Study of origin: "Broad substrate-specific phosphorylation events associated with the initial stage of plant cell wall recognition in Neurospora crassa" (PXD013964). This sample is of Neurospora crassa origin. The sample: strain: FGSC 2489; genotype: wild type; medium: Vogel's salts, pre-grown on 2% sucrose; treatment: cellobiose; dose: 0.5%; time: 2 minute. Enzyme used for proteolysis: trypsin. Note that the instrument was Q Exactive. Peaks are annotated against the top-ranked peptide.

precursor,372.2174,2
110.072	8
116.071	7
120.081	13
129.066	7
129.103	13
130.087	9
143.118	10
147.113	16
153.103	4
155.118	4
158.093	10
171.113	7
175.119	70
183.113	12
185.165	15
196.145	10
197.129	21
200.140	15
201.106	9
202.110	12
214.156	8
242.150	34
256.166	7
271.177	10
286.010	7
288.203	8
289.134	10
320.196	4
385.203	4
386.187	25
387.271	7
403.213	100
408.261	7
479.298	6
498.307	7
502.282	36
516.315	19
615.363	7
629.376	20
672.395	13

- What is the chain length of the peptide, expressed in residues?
  7 residues in total.

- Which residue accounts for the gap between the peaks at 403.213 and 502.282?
  The separation is 99.069, consistent with valine (V) at residue mass 99.068.

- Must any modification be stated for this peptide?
  No reportable modification.

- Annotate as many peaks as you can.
  y3 403.213
y1 175.119
y4 502.282
b3 242.150
y3-NH3 386.187
VP internal 197.129
GL-CO internal 143.118
y1-NH3 158.093
y2-NH3 289.134
a3 214.156
b2 129.066
y5 615.363
GL internal 171.113
y3-H2O 385.203

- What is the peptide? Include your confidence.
  AGLVPMR
Est. probability: 99%

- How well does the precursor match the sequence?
  The theoretical value, m/z 372.2153, yields a relative error of +5.7 ppm.

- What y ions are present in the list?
  y1, y3, y4 and y5.

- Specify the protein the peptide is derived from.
  dihydroxy-acid dehydratase (NCU04579, Q1K658), residues 104 to 110.

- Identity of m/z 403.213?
  The peak at m/z 403.213 is assigned to y3, which represents the last 3 residues (PMR), charge 1+.